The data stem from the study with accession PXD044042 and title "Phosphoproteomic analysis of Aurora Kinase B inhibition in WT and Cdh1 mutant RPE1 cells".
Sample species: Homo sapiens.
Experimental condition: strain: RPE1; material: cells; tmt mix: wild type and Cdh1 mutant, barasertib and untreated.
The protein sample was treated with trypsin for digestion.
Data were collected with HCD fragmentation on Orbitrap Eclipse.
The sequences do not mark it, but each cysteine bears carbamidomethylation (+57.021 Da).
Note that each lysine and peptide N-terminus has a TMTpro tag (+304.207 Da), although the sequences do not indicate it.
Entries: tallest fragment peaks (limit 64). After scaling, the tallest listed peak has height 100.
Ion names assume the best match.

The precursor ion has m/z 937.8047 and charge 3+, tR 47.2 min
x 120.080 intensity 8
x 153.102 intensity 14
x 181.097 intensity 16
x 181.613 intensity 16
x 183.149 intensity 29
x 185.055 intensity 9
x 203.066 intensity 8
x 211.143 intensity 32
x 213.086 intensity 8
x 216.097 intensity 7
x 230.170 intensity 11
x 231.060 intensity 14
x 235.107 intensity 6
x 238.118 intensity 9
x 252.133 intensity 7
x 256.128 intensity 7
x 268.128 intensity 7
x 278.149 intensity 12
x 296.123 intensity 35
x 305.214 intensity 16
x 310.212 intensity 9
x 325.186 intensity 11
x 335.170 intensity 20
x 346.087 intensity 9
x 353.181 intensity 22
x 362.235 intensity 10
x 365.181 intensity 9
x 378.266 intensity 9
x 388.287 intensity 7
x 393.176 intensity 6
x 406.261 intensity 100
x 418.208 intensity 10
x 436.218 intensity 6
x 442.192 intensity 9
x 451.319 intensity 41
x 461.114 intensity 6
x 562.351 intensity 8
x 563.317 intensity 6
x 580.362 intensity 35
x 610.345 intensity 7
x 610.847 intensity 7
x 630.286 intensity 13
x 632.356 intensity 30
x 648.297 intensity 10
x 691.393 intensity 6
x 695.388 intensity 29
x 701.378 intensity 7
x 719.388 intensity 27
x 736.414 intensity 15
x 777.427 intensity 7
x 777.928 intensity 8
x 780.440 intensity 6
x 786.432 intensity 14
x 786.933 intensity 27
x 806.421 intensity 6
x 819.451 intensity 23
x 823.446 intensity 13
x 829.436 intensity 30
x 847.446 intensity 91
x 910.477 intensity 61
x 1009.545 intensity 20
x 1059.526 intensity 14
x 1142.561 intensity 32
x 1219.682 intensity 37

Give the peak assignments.
| m/z | ion |
|---|---|
| 406.26 | b1 |
| 847.45 | b5 |
| 910.48 | y5 |
| 451.32 | y1 |
| 1219.68 | y8 |
| 580.36 | y2 |
| 211.14 | internal-PL |
| 1142.56 | b8-98 |
| 632.36 | b3 |
| 829.44 | b5-18 |
| 695.39 | y3 |
| 183.15 | internal-PL-28 |
| 786.93 | y12^2 iso1 |
| 719.39 | b4 |
| 819.45 | a5 |
| 353.18 | internal-PPGT |
| 1009.55 | y6 |
| 305.21 | whole tag |
| 786.43 | y12^2 |
| 1059.53 | b7 |
| 823.45 | y4 |
| 310.21 | internal-PLV |
| 238.12 | internal-PGT-18 |
| 378.27 | a1 |
| 442.19 | internal-PESQ |
| 777.93 | y12-18^2 iso1 |
| 213.09 | internal-PD |
| 562.35 | y2-18 |
| 701.38 | b4-18 |
| 216.10 | internal-SQ |
| 252.13 | internal-PPG |
| 610.85 | y8^2 iso1 |
| 256.13 | internal-PGT |
| 777.43 | y12-18^2 |
| 610.35 | y8^2 |
| 806.42 | y4-17 |
| 691.39 | a4 |
| 563.32 | internal-PPGTPL |

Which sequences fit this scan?
  TPESQPDT[+79.9663]PPGTPLVSQDEK [0.95]

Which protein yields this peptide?
Bifunctional polynucleotide phosphatase/kinase (PNKP, Q96T60), residues 111 to 130.